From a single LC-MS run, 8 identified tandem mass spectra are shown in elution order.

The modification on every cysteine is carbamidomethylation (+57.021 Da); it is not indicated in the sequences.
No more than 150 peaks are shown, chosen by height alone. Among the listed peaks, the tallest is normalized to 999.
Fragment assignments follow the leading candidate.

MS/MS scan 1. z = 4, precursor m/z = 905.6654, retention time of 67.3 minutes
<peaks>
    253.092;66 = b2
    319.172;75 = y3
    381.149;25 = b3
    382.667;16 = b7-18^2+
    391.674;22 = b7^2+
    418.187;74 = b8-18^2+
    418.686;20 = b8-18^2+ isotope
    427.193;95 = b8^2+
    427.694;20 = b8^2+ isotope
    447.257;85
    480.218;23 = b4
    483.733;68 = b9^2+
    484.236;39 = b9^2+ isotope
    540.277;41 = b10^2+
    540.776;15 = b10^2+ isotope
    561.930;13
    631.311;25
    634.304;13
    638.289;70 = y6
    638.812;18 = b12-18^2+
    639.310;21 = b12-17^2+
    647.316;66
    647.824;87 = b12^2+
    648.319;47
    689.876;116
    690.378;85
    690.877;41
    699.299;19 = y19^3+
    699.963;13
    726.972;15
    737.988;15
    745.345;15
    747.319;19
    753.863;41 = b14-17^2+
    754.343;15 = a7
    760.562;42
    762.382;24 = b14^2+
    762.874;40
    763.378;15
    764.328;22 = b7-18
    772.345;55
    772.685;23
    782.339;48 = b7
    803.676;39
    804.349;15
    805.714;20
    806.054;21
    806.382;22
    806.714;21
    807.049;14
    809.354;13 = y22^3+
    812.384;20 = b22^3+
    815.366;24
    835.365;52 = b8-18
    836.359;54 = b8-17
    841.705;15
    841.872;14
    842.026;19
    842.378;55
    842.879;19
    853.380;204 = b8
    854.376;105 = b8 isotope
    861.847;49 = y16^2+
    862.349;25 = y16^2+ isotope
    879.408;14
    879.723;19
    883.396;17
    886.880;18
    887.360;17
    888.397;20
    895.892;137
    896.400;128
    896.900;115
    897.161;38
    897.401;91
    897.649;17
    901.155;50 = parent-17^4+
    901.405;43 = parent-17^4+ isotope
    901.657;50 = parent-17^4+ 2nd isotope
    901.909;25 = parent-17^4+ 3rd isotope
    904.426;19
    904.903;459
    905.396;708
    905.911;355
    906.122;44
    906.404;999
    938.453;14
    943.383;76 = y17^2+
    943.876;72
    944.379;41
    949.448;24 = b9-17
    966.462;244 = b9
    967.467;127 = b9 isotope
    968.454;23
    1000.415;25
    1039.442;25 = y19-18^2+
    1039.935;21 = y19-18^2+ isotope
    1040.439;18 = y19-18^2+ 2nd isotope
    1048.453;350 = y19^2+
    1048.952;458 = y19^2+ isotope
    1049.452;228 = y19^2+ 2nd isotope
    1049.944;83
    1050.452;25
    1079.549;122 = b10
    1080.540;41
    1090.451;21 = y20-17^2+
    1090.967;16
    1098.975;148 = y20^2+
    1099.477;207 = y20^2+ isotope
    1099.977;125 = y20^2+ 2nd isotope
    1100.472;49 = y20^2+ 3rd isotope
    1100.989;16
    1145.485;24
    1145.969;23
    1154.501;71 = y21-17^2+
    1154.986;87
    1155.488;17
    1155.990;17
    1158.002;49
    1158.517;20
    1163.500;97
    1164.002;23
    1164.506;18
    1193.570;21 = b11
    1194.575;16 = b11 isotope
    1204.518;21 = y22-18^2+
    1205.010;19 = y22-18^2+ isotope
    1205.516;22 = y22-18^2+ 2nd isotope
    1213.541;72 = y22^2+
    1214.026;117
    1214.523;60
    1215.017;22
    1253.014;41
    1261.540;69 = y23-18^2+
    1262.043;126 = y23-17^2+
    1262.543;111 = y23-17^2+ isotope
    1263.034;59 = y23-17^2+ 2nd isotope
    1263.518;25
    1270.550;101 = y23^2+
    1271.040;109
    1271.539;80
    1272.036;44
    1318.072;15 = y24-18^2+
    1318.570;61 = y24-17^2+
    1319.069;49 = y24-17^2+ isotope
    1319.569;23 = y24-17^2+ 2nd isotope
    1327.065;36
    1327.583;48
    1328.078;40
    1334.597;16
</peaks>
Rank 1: DHQVSNTALLNTQTPIYGTEHNSENTDFGDSGR with an M+1 precursor
P(correct): 0.90
Mods: none
Backbone bonds with an ion: 16 of 32
Neutral mass: 3618.632 Da (M+1 peak)

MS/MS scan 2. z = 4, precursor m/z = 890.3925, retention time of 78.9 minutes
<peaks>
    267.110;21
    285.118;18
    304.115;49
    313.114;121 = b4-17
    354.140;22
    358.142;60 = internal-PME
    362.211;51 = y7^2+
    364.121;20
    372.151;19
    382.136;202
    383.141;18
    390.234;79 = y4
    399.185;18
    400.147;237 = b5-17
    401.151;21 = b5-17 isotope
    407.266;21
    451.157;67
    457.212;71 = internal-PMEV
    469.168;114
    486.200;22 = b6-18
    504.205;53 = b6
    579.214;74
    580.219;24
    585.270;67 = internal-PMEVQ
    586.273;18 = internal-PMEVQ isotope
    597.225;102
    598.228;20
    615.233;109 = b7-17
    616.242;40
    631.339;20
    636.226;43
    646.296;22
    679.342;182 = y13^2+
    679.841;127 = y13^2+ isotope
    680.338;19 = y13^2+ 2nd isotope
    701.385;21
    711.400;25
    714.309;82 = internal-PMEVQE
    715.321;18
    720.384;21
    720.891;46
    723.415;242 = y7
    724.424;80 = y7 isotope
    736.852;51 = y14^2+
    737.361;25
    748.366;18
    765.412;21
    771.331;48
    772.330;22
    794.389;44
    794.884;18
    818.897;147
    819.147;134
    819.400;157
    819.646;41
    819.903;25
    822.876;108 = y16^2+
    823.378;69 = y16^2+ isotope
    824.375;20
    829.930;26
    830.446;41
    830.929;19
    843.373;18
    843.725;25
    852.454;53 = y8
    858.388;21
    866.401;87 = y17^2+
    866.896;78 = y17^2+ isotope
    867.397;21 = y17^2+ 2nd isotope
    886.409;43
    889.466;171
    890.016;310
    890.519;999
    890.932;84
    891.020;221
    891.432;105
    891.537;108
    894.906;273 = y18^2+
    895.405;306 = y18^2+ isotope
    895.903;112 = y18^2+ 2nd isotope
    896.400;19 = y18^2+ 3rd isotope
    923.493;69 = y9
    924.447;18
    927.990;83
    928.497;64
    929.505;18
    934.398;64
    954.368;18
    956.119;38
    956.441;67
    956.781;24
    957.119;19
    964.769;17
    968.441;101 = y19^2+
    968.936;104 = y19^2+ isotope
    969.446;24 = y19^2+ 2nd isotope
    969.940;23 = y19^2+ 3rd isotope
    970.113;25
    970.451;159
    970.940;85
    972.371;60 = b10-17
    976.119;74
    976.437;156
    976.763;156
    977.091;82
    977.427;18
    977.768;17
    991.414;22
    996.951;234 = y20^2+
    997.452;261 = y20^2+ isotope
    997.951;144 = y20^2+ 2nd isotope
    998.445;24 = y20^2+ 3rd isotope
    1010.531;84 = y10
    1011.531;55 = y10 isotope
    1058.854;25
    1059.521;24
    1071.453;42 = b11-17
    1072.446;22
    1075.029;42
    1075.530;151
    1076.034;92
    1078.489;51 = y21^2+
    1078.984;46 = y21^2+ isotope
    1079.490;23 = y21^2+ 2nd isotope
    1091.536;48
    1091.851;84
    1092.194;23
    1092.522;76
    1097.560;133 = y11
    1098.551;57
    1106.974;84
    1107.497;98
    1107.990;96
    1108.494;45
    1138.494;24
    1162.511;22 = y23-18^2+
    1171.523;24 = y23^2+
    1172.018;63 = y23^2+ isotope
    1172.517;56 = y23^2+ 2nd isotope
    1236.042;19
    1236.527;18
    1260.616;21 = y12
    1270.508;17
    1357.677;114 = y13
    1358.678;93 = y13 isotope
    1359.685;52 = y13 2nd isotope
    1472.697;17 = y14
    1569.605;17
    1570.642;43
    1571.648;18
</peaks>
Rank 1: QGSGSSQPMEVQEGYGFGSGDDPYSSAEPHVSGVK with an M+1 precursor
P(correct): 0.90
Mods: none
Backbone bonds with an ion: 17 of 34
Neutral mass: 3557.541 Da (M+1 peak)

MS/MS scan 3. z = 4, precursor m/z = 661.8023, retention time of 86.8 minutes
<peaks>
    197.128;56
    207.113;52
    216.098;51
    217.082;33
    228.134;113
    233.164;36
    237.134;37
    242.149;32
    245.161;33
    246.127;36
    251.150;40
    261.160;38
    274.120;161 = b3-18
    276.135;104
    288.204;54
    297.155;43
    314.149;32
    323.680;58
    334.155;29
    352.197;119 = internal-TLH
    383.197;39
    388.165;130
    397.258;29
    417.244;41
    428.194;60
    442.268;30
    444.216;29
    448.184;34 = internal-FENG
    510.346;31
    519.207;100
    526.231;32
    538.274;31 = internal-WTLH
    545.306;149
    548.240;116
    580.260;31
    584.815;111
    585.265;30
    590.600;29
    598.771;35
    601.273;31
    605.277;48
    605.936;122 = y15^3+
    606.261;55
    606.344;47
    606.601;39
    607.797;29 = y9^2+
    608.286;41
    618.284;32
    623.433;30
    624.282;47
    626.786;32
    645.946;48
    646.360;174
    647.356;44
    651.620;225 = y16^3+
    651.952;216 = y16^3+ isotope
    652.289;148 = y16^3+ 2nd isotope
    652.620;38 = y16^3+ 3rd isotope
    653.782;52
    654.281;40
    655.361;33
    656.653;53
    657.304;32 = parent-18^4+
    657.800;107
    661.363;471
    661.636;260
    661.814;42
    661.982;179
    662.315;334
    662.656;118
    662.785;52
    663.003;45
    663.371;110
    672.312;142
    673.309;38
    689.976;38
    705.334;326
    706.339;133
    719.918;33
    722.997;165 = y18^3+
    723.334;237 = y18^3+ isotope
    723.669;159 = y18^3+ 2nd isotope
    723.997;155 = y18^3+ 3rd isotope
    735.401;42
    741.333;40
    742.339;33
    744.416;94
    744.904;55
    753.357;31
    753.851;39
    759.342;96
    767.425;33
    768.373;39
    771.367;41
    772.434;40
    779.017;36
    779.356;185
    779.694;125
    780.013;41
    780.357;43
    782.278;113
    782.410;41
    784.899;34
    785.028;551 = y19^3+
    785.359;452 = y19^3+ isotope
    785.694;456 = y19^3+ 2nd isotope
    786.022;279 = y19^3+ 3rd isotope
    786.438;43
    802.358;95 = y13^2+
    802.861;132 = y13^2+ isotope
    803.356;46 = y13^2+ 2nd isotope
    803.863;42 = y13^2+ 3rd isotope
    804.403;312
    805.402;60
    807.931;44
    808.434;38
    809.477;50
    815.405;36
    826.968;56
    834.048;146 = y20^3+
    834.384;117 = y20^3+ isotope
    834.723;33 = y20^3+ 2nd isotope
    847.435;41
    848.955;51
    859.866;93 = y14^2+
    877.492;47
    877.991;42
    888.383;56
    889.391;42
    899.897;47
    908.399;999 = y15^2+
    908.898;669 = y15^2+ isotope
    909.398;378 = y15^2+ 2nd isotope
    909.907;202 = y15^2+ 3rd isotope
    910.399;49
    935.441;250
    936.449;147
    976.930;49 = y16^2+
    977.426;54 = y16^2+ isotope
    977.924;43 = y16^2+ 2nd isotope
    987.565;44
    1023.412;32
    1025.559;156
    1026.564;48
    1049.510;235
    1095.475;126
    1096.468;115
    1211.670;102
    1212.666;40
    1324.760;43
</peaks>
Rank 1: GSFWTLHPDSGNMFENGCYLRR
P(correct): 0.90
Mods: only the fixed ones
Backbone bonds with an ion: 8 of 21
Neutral mass: 2643.180 Da

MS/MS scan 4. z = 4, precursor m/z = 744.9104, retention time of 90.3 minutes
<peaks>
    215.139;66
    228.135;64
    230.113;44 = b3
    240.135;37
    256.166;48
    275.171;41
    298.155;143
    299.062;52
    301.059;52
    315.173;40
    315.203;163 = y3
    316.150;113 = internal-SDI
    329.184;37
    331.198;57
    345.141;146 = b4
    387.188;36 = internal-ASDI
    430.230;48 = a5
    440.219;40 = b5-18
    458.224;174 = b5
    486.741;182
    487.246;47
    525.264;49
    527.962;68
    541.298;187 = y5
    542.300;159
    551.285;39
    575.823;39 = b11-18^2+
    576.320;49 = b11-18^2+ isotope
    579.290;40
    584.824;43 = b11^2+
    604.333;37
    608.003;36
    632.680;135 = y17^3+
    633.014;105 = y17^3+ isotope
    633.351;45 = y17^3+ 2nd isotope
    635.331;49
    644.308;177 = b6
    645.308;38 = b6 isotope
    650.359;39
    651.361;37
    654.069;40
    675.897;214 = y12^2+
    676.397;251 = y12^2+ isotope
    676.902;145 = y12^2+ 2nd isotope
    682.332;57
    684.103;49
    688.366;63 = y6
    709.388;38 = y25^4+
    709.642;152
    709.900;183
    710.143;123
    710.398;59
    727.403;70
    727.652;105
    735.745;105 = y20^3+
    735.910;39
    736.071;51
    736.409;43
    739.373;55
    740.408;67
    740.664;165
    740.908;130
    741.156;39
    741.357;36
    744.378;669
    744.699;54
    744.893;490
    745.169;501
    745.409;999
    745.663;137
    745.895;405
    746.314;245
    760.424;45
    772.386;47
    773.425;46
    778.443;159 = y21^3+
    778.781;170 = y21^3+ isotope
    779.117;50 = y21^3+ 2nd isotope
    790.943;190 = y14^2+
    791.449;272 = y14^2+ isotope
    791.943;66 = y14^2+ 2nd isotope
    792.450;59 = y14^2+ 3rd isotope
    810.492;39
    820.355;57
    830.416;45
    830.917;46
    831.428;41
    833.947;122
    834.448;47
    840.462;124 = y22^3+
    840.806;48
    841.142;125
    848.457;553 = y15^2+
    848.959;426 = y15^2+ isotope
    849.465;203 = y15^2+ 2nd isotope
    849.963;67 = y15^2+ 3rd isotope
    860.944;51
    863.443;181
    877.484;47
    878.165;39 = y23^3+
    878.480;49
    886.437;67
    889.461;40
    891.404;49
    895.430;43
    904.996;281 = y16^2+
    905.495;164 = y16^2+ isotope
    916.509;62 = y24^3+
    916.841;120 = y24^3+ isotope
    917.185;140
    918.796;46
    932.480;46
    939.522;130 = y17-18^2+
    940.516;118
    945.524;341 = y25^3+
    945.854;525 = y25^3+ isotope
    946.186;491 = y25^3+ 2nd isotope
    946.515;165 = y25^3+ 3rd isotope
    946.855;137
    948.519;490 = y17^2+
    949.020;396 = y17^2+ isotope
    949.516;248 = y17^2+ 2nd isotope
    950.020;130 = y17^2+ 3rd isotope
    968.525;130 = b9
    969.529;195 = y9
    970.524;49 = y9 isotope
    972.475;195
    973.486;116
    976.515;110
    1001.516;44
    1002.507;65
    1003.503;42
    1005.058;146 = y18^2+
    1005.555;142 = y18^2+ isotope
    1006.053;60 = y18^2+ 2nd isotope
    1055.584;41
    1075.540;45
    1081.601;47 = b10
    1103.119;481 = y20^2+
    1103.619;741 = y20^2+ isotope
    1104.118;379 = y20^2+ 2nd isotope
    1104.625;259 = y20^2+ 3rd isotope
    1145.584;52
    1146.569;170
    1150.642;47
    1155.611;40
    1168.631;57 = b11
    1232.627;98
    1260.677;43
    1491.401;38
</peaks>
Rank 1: AASDIWKPVLSIDTEPRKPALFPEPAK
P(correct): 0.99
Mods: none
Backbone bonds with an ion: 16 of 26
Neutral mass: 2975.612 Da

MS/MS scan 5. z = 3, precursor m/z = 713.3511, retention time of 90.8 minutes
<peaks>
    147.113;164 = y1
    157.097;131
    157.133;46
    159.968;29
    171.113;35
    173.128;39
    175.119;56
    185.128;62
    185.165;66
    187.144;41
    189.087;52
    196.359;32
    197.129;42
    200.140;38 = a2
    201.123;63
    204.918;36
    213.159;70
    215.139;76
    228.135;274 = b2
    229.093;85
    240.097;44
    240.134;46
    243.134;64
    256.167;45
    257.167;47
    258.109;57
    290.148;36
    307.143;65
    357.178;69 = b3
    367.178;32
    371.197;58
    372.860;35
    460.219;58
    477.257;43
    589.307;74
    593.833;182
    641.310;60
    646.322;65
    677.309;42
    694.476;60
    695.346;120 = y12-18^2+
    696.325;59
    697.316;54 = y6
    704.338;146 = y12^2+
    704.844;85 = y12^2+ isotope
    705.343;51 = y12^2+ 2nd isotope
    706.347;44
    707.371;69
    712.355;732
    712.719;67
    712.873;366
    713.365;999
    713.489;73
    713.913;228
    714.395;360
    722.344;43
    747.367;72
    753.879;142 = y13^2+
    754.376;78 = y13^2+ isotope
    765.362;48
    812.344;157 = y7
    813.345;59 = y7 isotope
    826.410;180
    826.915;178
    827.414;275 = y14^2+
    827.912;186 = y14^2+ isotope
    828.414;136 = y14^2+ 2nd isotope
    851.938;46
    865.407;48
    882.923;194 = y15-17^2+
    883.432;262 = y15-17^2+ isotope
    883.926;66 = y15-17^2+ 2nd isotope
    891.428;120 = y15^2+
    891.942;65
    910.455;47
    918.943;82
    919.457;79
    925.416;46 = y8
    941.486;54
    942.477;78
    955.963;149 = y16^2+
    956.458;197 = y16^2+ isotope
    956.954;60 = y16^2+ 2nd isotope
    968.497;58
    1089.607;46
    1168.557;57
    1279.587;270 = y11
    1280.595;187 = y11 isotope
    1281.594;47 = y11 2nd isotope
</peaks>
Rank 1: (+43.01)-ALEQFVKPEQLDGENSYK
P(correct): 0.99
Mods: carbamylation on the N-terminus
Backbone bonds with an ion: 10 of 17
Neutral mass: 2137.031 Da

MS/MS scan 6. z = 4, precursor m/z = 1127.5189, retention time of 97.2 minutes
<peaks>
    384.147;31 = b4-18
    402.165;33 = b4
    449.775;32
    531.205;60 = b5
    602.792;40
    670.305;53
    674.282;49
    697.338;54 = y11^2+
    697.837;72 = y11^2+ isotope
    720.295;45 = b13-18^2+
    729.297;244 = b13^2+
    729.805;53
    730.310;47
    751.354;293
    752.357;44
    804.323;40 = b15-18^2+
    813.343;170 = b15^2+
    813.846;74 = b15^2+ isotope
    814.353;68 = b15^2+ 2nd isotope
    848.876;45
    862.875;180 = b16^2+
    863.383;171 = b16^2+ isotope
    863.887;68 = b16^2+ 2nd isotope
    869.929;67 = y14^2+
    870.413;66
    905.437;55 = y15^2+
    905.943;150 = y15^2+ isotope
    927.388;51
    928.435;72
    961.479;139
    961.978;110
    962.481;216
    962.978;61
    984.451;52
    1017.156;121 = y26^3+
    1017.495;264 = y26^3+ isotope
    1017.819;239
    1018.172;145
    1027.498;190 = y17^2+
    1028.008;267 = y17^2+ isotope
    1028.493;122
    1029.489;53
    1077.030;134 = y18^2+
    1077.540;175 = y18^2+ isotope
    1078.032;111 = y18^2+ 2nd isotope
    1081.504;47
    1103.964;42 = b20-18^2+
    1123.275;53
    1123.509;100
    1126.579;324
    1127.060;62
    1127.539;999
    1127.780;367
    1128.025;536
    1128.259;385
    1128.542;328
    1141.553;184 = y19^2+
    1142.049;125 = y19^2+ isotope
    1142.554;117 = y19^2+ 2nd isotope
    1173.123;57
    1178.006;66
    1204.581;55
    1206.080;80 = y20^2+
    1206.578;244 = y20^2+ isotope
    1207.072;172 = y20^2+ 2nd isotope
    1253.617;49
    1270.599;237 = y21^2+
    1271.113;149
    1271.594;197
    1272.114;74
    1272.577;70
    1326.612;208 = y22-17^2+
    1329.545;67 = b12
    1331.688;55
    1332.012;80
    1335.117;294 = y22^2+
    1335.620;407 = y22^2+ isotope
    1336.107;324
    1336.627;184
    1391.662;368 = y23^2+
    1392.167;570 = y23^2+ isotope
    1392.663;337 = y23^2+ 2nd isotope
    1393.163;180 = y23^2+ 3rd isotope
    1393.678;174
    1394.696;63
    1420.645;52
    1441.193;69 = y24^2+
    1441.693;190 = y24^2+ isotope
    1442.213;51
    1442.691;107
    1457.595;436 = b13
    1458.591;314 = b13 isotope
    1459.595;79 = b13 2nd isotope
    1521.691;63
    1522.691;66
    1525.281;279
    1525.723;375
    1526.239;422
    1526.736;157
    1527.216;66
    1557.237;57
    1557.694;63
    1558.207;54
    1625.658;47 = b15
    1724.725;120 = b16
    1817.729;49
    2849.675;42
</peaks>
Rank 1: ADSQEPSHFDSQQPAVLEEEEVMIAHAHPQEVYNEYVPR with an M+1 precursor
P(correct): 0.90
Mods: none
Backbone bonds with an ion: 15 of 38
Neutral mass: 4506.046 Da (M+1 peak)

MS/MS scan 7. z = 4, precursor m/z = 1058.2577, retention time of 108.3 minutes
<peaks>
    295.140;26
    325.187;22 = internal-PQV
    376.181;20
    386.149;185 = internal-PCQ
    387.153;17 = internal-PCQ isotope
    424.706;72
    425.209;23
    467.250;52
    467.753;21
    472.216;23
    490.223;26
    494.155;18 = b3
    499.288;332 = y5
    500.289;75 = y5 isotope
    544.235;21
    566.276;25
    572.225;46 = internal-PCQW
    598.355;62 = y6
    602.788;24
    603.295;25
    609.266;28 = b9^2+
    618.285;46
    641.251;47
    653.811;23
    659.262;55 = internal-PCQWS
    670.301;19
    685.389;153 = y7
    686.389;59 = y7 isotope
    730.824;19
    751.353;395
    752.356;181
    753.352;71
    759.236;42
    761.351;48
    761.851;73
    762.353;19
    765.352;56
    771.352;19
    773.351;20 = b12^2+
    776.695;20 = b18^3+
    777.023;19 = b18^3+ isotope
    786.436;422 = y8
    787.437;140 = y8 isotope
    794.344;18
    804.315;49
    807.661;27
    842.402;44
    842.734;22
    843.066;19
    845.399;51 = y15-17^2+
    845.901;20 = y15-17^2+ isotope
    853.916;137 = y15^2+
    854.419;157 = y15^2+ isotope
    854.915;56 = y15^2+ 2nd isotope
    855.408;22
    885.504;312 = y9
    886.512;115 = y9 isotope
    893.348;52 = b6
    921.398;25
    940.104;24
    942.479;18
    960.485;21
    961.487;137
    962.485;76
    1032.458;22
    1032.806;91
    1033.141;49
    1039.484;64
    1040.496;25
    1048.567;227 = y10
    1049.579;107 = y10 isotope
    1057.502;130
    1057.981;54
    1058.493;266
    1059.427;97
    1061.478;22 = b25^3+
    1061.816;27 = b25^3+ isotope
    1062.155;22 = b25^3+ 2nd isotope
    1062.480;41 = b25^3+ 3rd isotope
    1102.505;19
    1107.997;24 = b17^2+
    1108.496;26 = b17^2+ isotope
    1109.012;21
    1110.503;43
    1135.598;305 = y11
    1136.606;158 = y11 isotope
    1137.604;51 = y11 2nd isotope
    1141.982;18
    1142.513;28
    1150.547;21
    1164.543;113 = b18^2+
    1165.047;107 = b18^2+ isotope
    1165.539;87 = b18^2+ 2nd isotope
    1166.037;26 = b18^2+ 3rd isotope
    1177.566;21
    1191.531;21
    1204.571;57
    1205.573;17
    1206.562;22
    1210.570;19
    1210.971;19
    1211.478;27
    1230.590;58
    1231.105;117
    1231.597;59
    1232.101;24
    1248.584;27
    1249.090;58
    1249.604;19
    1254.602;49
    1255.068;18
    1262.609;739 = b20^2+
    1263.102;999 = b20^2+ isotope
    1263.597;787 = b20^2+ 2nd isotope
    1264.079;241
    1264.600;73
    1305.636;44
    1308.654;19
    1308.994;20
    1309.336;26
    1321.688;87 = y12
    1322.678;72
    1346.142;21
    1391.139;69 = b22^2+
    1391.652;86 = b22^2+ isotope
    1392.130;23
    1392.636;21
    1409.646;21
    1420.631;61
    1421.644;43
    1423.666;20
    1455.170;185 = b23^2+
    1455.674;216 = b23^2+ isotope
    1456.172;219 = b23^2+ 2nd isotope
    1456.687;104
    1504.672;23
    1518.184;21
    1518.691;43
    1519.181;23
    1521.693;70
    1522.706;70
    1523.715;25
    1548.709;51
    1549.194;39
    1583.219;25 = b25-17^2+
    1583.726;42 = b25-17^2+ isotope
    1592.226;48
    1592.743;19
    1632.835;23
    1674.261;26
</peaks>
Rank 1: M(+15.99)CWYVHPQVLQSFQQEHLPVPCQWSYVTSVPSAPK
P(correct): 0.99
Mods: oxidation on M1
Backbone bonds with an ion: 16 of 34
Neutral mass: 4229.002 Da

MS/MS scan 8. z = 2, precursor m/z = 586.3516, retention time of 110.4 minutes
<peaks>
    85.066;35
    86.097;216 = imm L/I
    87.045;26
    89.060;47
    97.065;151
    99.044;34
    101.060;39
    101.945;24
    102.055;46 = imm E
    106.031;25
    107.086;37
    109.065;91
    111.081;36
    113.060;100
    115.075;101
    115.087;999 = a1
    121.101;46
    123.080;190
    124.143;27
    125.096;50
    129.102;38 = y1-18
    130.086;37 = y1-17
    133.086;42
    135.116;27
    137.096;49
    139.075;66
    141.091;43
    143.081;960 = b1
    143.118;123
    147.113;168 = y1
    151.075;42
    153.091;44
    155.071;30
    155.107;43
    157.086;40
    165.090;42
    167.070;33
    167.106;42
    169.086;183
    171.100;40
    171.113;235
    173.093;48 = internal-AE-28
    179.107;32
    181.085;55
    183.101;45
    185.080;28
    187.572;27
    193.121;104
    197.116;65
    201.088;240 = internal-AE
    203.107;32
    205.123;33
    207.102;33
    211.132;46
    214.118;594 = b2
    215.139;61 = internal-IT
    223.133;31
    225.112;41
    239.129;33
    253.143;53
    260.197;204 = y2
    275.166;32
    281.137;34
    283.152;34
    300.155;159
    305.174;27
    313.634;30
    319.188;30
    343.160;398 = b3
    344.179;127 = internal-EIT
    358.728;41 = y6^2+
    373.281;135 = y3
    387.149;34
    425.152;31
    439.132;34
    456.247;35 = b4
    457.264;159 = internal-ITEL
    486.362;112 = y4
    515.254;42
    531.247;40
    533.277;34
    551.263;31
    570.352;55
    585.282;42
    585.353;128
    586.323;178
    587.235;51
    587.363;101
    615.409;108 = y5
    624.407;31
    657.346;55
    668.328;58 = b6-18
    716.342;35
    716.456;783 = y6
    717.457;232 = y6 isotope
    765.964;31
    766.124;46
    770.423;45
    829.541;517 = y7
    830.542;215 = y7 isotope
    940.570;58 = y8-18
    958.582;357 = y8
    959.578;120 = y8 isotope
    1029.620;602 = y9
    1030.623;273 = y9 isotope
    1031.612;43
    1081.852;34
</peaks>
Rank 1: (+43.01)-VAEITELILK
P(correct): 0.99
Mods: carbamylation on the N-terminus
Backbone bonds with an ion: 9 of 9
Neutral mass: 1170.689 Da

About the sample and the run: Species sampled: Homo sapiens. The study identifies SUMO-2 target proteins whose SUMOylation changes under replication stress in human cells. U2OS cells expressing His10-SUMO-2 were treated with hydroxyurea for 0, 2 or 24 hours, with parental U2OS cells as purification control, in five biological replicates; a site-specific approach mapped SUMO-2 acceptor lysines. The sample: strain: U2OS; treatment: untreated; time: 0 h; extract: His10-SUMO-2 conjugate purification (denaturing). Peptides were produced with trypsin as the protease. The data were collected using HCD fragmentation.